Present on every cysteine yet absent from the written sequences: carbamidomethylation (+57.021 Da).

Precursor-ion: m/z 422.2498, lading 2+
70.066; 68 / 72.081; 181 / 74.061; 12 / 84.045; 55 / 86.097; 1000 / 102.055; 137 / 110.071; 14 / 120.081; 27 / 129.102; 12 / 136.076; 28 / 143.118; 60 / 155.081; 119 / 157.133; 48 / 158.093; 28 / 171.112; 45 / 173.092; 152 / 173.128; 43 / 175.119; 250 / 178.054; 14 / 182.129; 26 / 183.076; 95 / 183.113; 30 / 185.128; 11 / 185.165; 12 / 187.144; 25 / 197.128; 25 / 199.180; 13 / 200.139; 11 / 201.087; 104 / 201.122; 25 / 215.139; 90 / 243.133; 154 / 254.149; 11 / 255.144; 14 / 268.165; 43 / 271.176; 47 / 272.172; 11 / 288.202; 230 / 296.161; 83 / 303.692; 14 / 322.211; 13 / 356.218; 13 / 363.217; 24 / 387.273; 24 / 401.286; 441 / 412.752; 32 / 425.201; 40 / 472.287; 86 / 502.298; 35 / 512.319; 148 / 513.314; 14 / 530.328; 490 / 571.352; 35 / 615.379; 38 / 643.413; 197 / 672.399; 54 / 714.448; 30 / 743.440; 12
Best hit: EALEILR [weak]; else EALELLR [weak]
Precursor neutral mass: 842.485 Da
Fragment matches under the best match: 175.119 y1; 288.202 y2; 401.286 y3; 530.328 y4; 643.413 y5; 322.211 y5²⁺; 714.448 y6; 201.087 b2; 158.093 y1-NH3; 271.176 y2-NH3; 512.319 y4-H2O; 183.076 b2-H2O; 296.161 b3-H2O; 425.201 b4-H2O; 102.055 a1; 173.092 a2; 157.133 AL-CO internal; 185.128 AL internal; 215.139 LE-CO internal; 243.133 LE internal; 356.218 LEI internal; 84.045 Imm-E-H2O; 86.097 Imm-L/I

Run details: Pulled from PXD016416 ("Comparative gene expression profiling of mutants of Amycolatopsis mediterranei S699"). The sample was prepared from Amycolatopsis mediterranei S699. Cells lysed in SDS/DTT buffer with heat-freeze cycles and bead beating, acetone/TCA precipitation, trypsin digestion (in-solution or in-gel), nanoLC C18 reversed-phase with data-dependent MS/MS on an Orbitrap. Sample details: material: cells. Enzyme used for proteolysis: trypsin. Acquired on Q Exactive.